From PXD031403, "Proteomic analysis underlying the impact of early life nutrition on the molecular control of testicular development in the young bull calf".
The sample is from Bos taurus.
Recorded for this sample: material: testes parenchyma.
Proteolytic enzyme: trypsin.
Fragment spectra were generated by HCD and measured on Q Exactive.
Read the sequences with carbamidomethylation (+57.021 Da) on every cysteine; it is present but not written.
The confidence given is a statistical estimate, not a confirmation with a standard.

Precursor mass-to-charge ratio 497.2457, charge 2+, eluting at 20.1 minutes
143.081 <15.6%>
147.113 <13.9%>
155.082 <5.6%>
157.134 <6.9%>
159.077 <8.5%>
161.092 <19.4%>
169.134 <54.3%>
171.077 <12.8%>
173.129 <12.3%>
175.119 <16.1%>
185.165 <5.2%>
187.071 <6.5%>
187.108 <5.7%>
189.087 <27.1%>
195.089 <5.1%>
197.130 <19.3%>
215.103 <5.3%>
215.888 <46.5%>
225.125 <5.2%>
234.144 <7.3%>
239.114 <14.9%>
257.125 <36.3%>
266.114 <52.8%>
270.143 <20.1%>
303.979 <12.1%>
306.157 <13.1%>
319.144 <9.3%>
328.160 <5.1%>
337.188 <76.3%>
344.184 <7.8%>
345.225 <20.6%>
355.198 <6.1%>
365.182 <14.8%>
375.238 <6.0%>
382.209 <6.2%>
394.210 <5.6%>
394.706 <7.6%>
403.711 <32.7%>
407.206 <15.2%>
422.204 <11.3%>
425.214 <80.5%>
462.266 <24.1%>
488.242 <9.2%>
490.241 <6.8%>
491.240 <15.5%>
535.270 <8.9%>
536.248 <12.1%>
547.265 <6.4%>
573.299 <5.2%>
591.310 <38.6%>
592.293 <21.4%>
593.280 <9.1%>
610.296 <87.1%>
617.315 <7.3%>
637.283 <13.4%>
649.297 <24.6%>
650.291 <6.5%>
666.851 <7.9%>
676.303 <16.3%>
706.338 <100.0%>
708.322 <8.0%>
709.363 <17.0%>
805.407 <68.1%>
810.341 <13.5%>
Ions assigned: {"a2+": 161.092, "b2-H2O+": 171.077, "y1+": 175.119, "b2+": 189.087, "b3-H2O+": 270.143, "y3+": 375.238, "y4+": 462.266, "prec-H2O++": 488.242, "y5-H2O+": 573.299, "y5+": 591.310, "y6+": 706.338, "y7+": 805.407}
Putative IDs:
  STVDESVTR, almost certain, 98%
Elemental formula: C39H68N12O18
Monoisotopic mass: 992.4775 Da
Error: -0.6 ppm
Matched intensity: 27%
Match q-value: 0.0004
Protein's organism: Bos taurus
Measured neutral mass: 992.477 Da
Order not shown by the fragments: S1-T2, V7-T8
Probable second peptide in the scan: EGPVGQPAHT (2+, m/z 496.74): b2+ 187.071, y2+ 257.125, y3+ 328.160, y4+ 425.214, y6+ 610.296, y7+ 709.363